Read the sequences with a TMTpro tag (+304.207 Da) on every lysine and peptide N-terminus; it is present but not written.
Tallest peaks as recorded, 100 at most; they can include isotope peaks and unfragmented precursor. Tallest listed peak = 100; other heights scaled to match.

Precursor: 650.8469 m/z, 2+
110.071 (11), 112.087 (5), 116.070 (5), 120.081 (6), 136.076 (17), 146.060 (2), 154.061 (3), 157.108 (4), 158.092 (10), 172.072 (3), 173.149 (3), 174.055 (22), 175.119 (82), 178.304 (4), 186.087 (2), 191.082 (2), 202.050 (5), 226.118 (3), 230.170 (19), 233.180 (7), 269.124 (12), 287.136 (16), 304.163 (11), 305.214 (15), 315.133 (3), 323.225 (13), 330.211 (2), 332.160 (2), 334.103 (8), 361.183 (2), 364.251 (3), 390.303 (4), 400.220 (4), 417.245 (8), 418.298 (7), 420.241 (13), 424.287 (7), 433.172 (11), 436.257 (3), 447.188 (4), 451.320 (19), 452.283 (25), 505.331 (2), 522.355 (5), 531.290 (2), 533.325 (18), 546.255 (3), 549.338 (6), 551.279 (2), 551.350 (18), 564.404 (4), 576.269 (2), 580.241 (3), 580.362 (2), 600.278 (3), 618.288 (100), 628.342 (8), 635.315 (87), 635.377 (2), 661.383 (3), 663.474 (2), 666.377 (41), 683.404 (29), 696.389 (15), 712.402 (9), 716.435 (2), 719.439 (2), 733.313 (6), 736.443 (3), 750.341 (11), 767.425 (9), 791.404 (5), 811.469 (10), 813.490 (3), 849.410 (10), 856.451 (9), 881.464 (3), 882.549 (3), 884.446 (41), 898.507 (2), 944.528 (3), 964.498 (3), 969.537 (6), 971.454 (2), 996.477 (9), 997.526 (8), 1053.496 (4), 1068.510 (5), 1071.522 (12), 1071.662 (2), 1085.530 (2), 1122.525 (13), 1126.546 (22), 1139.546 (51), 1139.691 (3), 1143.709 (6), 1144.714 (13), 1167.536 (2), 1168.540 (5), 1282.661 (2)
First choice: FVDW[+31.9898]IER
Chance of being right: 90%
Runners-up: n/a
Mods: dioxidation on W4; Molecular formula: C54[13C]7H90N12[15N]2O17; Error: +0.7 ppm; Bond coverage: 6 of 6; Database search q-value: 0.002; Organism: Mus musculus
Explained peaks:
* 175.119 = y1
* 304.163 = y2
* 417.245 = y3
* 635.315 = y4
* 750.341 = y5
* 849.410 = y6
* 452.283 = b1
* 551.350 = b2
* 666.377 = b3
* 884.446 = b4
* 997.526 = b5
* 157.108 = y1-H2O
* 158.092 = y1-NH3
* 287.136 = y2-NH3
* 400.220 = y3-NH3
* 618.288 = y4-NH3
* 733.313 = y5-NH3
* 424.287 = a1
* 856.451 = a4
* 969.537 = a5
* 332.160 = internal W[+31.9898]I
* 334.103 = internal DW[+31.9898]
* 433.172 = internal VDW[+31.9898]
* 447.188 = internal DW[+31.9898]I
* 546.255 = internal VDW[+31.9898]I
* 112.087 = R-NH3 immonium
* 120.081 = F immonium
* 305.214 = intact tag

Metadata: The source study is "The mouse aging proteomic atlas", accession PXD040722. The sample originates from Mus musculus. Conditions of this sample: strain: C57BL/6J; genotype: wild type; mixed in run: ages 6, 15, 24 and 30 months. enzyme=trypsin. The instrument was Orbitrap Fusion Lumos.